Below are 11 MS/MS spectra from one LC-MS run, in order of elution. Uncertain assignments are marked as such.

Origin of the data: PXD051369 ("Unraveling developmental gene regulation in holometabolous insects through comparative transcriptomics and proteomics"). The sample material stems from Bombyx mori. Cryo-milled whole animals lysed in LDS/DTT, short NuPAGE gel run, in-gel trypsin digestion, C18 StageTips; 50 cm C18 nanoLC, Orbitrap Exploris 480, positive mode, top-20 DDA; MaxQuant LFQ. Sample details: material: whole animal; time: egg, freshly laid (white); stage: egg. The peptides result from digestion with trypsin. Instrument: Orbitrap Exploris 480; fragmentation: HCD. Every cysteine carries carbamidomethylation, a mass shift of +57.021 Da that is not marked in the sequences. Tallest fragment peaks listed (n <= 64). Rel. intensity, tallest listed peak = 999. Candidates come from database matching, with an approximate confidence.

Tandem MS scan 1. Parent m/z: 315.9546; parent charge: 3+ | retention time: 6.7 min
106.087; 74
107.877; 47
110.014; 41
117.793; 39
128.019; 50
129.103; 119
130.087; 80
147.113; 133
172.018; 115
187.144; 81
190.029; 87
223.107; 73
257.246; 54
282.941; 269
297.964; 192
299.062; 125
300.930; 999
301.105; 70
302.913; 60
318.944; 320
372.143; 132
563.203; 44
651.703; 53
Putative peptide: none found
Precursor neutral mass: 944.842 Da

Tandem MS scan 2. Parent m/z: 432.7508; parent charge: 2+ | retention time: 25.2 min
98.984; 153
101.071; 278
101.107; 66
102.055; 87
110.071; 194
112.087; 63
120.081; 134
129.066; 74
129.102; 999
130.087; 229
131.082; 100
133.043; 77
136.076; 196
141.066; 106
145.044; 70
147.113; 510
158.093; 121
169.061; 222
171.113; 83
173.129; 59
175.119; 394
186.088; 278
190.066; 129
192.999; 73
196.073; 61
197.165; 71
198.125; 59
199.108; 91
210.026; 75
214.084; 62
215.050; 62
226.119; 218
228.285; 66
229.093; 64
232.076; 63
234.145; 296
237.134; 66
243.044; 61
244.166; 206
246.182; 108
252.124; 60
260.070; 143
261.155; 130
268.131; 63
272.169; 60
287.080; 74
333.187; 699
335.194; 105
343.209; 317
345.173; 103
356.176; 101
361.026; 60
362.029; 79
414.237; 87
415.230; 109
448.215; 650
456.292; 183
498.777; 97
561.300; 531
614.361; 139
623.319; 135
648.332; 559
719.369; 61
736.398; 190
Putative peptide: KLNTFNK (uncertain)
Precursor neutral mass: 863.487 Da
Peak labels: 101.107 -> a1 | 120.081 -> Imm-F | 129.102 -> y1-H2O | 130.087 -> y1-NH3 | 147.113 -> y1 | 261.155 -> y2 | 623.319 -> y5 | 719.369 -> y6-NH3 | 736.398 -> y6

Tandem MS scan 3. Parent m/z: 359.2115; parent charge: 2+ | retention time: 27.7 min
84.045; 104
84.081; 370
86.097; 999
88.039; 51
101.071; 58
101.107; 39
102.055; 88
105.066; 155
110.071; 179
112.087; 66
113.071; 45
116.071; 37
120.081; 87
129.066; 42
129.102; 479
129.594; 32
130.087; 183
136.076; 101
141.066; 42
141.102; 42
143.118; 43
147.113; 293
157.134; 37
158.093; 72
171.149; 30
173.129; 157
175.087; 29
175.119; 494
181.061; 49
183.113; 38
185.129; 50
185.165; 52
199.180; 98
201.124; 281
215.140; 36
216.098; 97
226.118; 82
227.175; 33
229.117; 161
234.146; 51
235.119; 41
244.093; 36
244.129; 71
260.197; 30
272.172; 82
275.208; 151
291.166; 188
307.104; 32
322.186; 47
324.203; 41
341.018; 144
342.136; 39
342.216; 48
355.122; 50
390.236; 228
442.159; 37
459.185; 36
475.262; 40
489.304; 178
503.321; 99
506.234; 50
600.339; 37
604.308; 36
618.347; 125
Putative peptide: VEVVGSK (secure)
Elemental formula: C31H56N8O11
Error: +2.2 ppm
Precursor neutral mass: 716.408 Da
Peak labels: 84.045 -> Imm-E-H2O | 84.081 -> Imm-K-NH3 | 101.107 -> Imm-K | 102.055 -> Imm-E | 129.102 -> y1-H2O | 130.087 -> y1-NH3 | 147.113 -> y1 | 201.124 -> a2 | 226.118 -> internal VGS-H2O | 229.117 -> b2 | 234.146 -> y2 | 244.129 -> internal VGS | 291.166 -> y3 | 390.236 -> y4 | 489.304 -> y5 | 600.339 -> y6-H2O | 618.347 -> y6

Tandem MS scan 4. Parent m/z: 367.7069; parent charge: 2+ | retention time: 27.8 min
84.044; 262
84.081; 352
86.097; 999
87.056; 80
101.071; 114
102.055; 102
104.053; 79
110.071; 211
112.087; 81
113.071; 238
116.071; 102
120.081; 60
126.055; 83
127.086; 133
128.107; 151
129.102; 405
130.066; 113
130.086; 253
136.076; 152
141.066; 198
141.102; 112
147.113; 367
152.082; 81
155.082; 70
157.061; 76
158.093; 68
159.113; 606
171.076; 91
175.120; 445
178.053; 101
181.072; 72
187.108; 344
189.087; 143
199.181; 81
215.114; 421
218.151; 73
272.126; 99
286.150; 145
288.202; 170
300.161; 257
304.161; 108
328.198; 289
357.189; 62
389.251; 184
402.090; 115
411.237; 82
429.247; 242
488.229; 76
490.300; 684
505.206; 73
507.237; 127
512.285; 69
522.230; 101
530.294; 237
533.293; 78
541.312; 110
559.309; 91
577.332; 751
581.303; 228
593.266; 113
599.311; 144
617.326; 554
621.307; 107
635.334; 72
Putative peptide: unknown
Precursor neutral mass: 733.399 Da

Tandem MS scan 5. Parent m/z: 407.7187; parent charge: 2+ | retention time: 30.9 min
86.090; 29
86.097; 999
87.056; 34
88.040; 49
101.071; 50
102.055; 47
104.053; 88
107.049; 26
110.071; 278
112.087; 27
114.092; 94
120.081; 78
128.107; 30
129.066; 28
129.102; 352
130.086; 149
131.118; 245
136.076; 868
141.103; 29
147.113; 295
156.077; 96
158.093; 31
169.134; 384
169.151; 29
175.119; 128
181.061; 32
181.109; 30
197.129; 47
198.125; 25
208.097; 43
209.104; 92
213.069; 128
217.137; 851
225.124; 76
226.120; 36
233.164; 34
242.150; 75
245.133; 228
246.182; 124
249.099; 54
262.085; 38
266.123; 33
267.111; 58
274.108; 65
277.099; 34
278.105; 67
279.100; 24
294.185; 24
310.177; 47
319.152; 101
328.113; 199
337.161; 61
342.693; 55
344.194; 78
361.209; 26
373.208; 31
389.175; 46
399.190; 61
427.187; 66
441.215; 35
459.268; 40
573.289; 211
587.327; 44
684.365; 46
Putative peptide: LQPDDVK (uncertain)
Precursor neutral mass: 813.423 Da
Peak labels: 86.097 -> Imm-L/I | 88.040 -> Imm-D | 101.071 -> Imm-Q | 129.102 -> y1-H2O | 130.086 -> y1-NH3 | 147.113 -> y1 | 225.124 -> b2-NH3 | 242.150 -> b2 | 246.182 -> y2 | 328.113 -> internal PDD | 361.209 -> y3 | 573.289 -> y5

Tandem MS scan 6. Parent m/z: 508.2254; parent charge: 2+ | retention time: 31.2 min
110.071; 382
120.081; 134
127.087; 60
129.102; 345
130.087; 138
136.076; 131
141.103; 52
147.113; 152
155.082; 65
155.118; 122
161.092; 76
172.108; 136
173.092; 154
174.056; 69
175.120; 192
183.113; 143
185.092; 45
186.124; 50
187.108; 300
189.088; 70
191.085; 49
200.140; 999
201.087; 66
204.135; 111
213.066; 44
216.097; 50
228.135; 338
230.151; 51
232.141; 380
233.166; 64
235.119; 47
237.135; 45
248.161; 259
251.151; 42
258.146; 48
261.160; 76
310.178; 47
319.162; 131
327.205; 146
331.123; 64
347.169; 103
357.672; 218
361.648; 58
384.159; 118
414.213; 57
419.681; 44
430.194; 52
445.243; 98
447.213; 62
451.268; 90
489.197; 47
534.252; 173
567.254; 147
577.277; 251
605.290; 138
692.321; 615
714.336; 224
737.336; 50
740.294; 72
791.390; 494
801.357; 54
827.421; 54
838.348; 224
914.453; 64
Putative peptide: unidentified
Precursor neutral mass: 1014.436 Da

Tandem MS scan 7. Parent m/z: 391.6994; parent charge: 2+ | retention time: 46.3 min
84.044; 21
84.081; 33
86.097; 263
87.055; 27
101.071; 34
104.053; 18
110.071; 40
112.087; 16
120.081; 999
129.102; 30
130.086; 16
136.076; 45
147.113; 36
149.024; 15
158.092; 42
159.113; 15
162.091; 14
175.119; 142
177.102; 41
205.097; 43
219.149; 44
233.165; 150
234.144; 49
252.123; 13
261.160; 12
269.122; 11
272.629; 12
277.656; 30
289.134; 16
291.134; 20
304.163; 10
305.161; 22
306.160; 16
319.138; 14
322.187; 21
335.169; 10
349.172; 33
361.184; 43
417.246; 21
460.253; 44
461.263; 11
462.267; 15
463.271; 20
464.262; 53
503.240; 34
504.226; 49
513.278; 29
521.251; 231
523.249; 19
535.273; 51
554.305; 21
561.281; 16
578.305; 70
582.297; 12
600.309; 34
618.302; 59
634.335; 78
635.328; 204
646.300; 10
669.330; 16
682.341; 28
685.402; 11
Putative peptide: FGNAAFR (favoured)
Precursor neutral mass: 781.384 Da
Peak labels: 87.055 -> Imm-N | 112.087 -> Imm-R-NH3 | 120.081 -> Imm-F | 158.092 -> y1-NH3 | 175.119 -> y1 | 177.102 -> a2 | 205.097 -> b2 | 305.161 -> y2-NH3 | 319.138 -> b3 | 322.187 -> y2 | 464.262 -> y4 | 561.281 -> y5-NH3 | 578.305 -> y5 | 618.302 -> y6-NH3 | 635.328 -> y6

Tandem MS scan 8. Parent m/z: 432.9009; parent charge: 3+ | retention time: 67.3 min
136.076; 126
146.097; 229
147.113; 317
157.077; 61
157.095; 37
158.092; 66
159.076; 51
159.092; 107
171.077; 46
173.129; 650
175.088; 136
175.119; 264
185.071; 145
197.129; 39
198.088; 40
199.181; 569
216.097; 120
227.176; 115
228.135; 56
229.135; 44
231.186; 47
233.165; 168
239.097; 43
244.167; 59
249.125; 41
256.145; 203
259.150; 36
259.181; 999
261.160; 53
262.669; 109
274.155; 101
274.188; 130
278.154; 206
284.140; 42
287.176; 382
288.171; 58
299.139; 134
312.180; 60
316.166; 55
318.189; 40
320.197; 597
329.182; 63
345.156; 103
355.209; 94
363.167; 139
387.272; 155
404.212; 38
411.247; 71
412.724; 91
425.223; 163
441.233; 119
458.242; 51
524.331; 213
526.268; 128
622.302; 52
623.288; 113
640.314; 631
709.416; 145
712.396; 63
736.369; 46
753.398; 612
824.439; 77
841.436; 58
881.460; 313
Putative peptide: no reliable match
Precursor neutral mass: 1295.681 Da

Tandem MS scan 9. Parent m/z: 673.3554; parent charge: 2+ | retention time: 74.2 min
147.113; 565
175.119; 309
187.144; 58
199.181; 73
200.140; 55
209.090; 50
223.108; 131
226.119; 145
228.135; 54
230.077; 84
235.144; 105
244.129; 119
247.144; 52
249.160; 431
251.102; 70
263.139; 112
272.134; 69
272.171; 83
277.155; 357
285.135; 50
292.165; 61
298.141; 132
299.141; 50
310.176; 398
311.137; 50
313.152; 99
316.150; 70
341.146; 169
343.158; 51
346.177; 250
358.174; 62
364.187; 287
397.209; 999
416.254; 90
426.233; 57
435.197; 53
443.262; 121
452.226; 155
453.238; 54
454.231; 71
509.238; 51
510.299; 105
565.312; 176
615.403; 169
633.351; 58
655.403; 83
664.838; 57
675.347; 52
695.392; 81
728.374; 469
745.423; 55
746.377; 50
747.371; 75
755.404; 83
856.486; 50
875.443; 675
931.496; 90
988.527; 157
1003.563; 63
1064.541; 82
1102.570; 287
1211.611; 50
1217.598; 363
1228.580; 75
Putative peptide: no reliable match
Precursor neutral mass: 1344.696 Da

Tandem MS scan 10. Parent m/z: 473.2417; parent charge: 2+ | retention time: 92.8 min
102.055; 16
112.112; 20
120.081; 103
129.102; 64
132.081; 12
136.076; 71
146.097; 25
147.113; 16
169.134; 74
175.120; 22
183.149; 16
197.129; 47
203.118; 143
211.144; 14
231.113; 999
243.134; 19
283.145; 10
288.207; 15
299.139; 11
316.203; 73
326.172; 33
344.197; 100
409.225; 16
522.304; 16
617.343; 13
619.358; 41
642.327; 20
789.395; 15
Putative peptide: GVFGGFFSK (favoured)
Precursor neutral mass: 944.469 Da
Peak labels: 120.081 -> Imm-F | 129.102 -> a2 | 147.113 -> y1 | 642.327 -> y6 | 789.395 -> y7

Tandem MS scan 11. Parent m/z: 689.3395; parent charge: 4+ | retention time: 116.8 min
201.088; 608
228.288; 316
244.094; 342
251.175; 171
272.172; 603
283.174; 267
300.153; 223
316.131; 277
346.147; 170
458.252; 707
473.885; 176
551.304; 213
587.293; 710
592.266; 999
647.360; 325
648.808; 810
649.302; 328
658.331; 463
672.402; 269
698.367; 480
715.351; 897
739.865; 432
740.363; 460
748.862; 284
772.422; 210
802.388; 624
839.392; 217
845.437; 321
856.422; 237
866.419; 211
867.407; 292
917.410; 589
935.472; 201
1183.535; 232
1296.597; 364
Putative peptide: not identified
Precursor neutral mass: 2753.329 Da